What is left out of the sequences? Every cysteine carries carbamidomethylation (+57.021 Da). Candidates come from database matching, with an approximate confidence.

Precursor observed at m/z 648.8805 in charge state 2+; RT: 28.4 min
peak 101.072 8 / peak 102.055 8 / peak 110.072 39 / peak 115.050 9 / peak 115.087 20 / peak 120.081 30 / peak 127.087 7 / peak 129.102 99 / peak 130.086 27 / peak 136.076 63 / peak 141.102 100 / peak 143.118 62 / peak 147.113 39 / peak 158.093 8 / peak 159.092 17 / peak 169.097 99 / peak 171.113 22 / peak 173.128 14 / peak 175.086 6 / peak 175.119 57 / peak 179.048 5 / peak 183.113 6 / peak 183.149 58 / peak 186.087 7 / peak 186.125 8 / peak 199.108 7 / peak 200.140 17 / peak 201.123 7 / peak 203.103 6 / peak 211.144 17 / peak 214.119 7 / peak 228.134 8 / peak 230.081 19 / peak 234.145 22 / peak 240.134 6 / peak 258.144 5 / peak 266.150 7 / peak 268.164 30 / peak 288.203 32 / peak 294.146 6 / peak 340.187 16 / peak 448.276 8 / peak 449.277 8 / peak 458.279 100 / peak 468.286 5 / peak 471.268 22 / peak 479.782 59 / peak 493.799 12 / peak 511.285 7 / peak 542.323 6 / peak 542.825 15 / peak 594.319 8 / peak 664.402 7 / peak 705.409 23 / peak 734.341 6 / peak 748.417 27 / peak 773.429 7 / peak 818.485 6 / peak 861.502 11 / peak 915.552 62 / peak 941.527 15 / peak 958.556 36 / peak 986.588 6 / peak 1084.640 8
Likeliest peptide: [Carbamyl]-GLPAPIEKTISK
Conf.: confident, 99%
Monoisotopic mass: 1295.7449 Da
Error: +1.2 ppm
From protein: Immunoglobulin heavy constant gamma 2 (IGHG2, P01859)
Order not fixed by the main ion series: G1-L2, P5-I6, E7-K8, T9-I10
Matched peaks: 102.06 Imm-E, 129.10 y1-18, 130.09 y1-17, 147.11 y1, 186.13 a2, 214.12 b2, 234.15 y2, 266.15 internal PAP, 340.19 internal PIE, 448.28 y4, 449.28 y8-18^2+, 458.28 y8^2+, 493.80 y9^2+, 542.32 y10^2+, 705.41 y6, 915.55 y8, 986.59 y9

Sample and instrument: The sample derives from Homo sapiens. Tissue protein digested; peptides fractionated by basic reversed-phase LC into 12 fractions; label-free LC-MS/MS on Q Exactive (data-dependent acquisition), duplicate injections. The sample: material: lung tissue; clinical group: lung squamous cell carcinoma tumor; method: label-free LC-MS/MS, Q Exactive, basic reversed-phase fractionation; fraction: bRPLC fraction 04. The proteins had been digested by trypsin. Fragmentation was done with HCD.